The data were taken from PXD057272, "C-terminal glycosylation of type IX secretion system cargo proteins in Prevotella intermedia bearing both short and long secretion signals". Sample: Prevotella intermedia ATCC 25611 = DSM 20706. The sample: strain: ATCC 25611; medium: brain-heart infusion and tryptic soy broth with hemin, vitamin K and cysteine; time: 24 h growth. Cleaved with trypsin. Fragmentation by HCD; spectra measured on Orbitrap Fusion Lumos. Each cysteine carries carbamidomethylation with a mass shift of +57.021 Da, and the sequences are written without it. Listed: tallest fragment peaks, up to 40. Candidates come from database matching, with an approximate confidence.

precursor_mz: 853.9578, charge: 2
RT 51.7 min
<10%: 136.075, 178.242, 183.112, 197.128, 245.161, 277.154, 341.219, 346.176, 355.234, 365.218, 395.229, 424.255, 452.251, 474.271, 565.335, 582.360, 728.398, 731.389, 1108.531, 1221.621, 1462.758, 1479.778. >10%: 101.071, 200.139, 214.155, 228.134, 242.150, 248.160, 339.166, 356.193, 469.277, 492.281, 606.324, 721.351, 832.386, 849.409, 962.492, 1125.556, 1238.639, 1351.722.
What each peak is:
101.071: imm Q
136.075: imm Y
200.139: a2
214.155: internal LQ-CO
228.134: b2
242.150: internal LQ
248.160: y2
277.154: internal LY
339.166: b3-NH3
346.176: internal PFT
355.234: internal LQI
356.193: b3
395.229: y3
452.251: b4-NH3
469.277: b4
474.271: y4-H2O
492.281: y4
565.335: b5-NH3
582.360: b5
606.324: y5
721.351: y6
728.398: b6-NH3
731.389: y12-H2O(2+)
832.386: y7-NH3
849.409: y7
962.492: y8
1108.531: y9-NH3
1125.556: y9
1221.621: y10-NH3
1238.639: y10
1351.722: y11
1462.758: y12-NH3
1479.778: y12
First choice: NLQILYLQDNPFTK (0.99)
Modifications: none
Theoretical neutral mass: 1705.9039 Da
Precursor mass error: -1.7 ppm
Bond coverage: 11 of 13
Order not shown by the fragments: N1-L2, T13-K14